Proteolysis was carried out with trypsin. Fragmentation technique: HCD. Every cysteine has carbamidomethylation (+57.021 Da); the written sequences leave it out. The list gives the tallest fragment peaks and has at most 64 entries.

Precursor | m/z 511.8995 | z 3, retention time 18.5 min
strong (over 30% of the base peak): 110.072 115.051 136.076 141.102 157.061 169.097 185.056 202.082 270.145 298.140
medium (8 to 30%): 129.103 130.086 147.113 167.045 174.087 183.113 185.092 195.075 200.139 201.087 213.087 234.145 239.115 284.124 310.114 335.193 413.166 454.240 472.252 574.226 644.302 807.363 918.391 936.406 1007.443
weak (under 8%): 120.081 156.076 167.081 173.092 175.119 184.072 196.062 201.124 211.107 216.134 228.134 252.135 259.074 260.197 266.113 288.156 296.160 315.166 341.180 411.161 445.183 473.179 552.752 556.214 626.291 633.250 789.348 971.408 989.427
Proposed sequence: SNLDPAEYGDHTSK
Confidence: confident, 99%
Close rivals: -
Monoisotopic mass: 1532.6743 Da
Precursor mass error: +1.5 ppm
Share of listed intensity explained: 72%
Bond coverage: 11 of 13
Residues whose order the peaks leave open: S1-N2, G9-D10
Annotation:
  110.072 Imm-H
  129.103 y1-H2O
  130.086 y1-NH3
  136.076 Imm-Y
  141.102 internal-PA-CO
  147.113 y1
  169.097 internal-PA
  173.092 internal-AE-CO
  174.087 a2
  184.072 b2-H2O
  185.056 b2-NH3
  185.092 internal-DP-CO
  200.139 internal-NL-CO
  201.087 internal-AE
  202.082 b2
  213.087 internal-DP
  216.134 y2-H2O
  228.134 internal-NL
  234.145 y2
  239.115 internal-HT
  284.124 internal-DPA
  298.140 b3-NH3
  310.114 internal-GDH
  315.166 b3
  335.193 y3
  411.161 internal-GDHT
  413.166 b4-NH3
  454.240 y4-H2O
  472.252 y4
  473.179 internal-YGDH
  552.752 y10++
  626.291 y6-H2O
  633.250 internal-PAEYGD
  644.302 y6
  789.348 y7-H2O
  807.363 y7
  918.391 y8-H2O
  936.406 y8
  989.427 y9-H2O
  1007.443 y9